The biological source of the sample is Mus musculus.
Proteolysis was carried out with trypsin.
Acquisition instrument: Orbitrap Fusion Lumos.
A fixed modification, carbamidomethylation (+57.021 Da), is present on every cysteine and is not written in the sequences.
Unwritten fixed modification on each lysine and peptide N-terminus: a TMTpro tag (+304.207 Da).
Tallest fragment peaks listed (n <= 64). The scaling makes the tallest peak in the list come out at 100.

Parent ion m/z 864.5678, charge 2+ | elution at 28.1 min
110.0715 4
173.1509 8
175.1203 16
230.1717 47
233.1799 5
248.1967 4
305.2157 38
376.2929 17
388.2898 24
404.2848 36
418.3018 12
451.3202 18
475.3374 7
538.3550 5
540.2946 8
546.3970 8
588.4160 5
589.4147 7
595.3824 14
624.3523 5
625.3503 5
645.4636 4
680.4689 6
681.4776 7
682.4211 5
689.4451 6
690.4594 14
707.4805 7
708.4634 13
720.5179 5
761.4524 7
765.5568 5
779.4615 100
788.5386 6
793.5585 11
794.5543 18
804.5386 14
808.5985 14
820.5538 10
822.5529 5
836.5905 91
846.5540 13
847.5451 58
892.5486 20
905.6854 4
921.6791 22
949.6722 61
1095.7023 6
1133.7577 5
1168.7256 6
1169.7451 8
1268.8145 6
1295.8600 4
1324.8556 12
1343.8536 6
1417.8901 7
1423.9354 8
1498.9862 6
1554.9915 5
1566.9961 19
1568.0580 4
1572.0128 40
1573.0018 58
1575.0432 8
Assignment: VKLPSGSK, confident
Elemental formula: C60[13C]21H141N13[15N]6O20; Explained intensity: 46%; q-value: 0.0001; Observed mass: 1727.121 Da
Ions assigned:
- 779.4615: y5+
- 836.5905: b2+
- 949.6722: b3+
- 305.2157: whole tag
- 404.2848: b1+
- 921.6791: a3+
- 892.5486: y6+
- 451.3202: y1+
- 376.2929: a1+
- 808.5985: a2+
- 595.3824: y3+
- 1324.8556: y7+
- 546.3970: int KL
- 761.4524: y5-H2O+
- 1133.7577: b5+
- 538.3550: y2+